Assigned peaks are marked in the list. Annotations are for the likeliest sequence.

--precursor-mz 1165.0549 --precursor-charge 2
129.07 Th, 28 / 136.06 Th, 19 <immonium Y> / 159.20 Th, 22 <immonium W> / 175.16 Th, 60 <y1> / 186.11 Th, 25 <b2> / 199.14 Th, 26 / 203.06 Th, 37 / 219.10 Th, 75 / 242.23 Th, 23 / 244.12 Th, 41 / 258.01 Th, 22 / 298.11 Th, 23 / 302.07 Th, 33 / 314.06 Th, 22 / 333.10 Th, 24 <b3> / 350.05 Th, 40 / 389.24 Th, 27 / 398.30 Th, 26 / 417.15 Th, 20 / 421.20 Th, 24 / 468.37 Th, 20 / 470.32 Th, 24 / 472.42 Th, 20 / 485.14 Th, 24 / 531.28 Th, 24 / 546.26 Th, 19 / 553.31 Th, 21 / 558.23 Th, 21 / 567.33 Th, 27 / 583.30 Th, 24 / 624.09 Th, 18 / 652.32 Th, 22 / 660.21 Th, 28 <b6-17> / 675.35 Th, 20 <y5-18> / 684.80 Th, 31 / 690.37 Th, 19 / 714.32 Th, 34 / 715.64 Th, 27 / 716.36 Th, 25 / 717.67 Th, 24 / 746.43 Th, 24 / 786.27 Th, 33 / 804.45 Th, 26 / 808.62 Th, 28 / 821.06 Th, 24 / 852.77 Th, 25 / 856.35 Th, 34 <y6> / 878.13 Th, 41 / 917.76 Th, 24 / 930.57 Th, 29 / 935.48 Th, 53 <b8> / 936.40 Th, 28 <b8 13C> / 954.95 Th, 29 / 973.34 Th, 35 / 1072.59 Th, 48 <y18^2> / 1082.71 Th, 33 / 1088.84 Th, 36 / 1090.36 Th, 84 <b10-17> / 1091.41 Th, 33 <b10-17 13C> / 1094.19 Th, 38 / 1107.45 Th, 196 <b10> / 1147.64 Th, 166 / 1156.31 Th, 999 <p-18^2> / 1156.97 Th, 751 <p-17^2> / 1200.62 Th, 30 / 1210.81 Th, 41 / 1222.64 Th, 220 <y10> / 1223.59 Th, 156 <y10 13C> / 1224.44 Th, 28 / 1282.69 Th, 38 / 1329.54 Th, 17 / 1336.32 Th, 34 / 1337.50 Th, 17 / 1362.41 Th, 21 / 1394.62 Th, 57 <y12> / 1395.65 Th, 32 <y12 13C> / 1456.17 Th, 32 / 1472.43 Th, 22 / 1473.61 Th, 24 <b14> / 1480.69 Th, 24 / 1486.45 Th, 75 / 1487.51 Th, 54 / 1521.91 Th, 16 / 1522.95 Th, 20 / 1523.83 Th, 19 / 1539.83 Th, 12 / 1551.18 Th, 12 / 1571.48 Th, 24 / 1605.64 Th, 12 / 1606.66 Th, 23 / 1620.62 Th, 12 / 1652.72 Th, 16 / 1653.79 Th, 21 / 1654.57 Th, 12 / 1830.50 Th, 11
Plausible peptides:
1) QGFSTREEGDLGPVYGFQWR (0.90)
PTMs: none; Chemical formula: C105H149N29O32; Theoretical neutral mass: 2328.0923 Da; Error: +1.2 ppm; Share of listed intensity explained: 58%; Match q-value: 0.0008; From protein: Thymidylate synthase (tyms.L, A1L2V6); Residues: 117-136; Species: Xenopus laevis

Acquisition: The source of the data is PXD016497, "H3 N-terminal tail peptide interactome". Organism: Xenopus laevis. Sample details: material: egg extract; extract: biotinylated H3.3 N-terminal tail peptide pull-down, streptavidin beads. Proteins were subjected to digestion with trypsin. For these measurements the instrument was Orbitrap Fusion and fragmentation was done by HCD. Fragment tolerance: 0.5 m/z.